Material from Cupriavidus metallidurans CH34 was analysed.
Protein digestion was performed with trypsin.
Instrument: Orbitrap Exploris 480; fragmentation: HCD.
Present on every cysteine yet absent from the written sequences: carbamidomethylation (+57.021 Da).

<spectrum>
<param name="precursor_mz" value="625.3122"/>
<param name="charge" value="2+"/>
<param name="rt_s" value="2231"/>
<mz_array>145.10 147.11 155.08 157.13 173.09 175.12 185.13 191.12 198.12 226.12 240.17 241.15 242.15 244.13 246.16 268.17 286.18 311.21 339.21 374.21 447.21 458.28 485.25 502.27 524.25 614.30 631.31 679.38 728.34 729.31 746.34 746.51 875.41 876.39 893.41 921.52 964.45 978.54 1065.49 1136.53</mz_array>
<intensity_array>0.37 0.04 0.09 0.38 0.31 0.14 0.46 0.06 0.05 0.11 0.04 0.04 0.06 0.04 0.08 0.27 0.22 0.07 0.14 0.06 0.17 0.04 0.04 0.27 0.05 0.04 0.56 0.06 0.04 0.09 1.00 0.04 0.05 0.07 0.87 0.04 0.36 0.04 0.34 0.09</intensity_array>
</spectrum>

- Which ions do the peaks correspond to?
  {"175.12": "y1", "246.16": "y2", "374.21": "y3", "502.27": "y4", "631.31": "y5", "746.34": "y6", "893.41": "y7", "447.21": "y7 2+", "964.45": "y8", "1065.49": "y9", "1136.53": "y10", "185.13": "b2", "286.18": "b3", "485.25": "y4-NH3", "729.31": "y6-NH3", "876.39": "y7-NH3", "268.17": "b3-H2O", "339.21": "b4-H2O", "157.13": "a2", "145.10": "internal AT-CO", "155.08": "internal AT-H2O", "173.09": "internal AT", "226.12": "internal ATA-H2O", "244.13": "internal ATA"}

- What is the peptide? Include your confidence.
  LATAFN(deam)EQQAR - confident

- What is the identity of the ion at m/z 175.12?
  m/z: 175.12 | Ion: y1 | Description: the last residue (R), charge 1+